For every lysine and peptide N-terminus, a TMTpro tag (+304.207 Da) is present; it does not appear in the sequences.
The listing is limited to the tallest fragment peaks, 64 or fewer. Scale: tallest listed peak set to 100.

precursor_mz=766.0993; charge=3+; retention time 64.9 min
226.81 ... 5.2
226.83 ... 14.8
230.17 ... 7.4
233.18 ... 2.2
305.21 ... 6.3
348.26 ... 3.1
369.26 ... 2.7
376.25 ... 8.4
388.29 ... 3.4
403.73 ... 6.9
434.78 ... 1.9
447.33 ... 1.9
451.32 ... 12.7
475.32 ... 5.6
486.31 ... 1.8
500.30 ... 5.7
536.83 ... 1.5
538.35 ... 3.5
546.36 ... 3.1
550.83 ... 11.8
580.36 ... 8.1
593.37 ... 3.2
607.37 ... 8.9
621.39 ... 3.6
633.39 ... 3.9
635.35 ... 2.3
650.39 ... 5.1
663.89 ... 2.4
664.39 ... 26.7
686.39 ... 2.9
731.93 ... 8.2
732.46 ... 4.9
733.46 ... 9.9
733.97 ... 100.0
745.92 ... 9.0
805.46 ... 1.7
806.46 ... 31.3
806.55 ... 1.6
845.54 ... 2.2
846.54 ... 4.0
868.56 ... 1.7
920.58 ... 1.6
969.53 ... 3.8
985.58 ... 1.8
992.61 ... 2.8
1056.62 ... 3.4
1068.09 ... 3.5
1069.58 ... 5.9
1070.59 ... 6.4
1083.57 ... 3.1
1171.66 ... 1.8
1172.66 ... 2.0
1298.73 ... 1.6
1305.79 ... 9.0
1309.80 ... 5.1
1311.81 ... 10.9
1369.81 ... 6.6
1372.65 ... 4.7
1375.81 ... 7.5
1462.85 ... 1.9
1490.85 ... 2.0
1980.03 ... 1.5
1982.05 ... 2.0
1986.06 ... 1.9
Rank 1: KMMTLNYPEEK
Assignment confidence: 99%
Next best: none
Modified residues: only the fixed ones | Monoisotopic mass: 2295.2788 Da | Matched intensity: 33% | Order not fixed by the main ion series: P8-E9
Fragment ions: y1 (451.32), y2 (580.36), y4 (806.46), y4^2+ (403.73), y5 (969.53), y6 (1083.57), b1^2+ (369.26), b2 (868.56), b2^2+ (434.78), b3^2+ (500.30), b4^2+ (550.83), b5^2+ (607.37), b6^2+ (664.39), b7 (1490.85), b7^2+ (745.92), a7 (1462.85), whole tag (305.21)
Likely also present: AVASVLM(+15.99)SK [z=2] - b2 (475.32), y2 (538.35), b3 (546.36), b4 (633.39), b5 (732.46), b6 (845.54)

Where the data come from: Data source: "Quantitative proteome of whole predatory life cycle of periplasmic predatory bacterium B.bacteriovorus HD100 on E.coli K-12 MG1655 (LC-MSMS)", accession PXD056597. The sample comes from Bdellovibrio bacteriovorus HD100. Experimental condition: strain: HD100 and K-12 MG1655; material: cell pellet; genotype: wild type; medium: Ca/HEPES buffer. The sample was digested using trypsin. These spectra were measured on Orbitrap Fusion Lumos.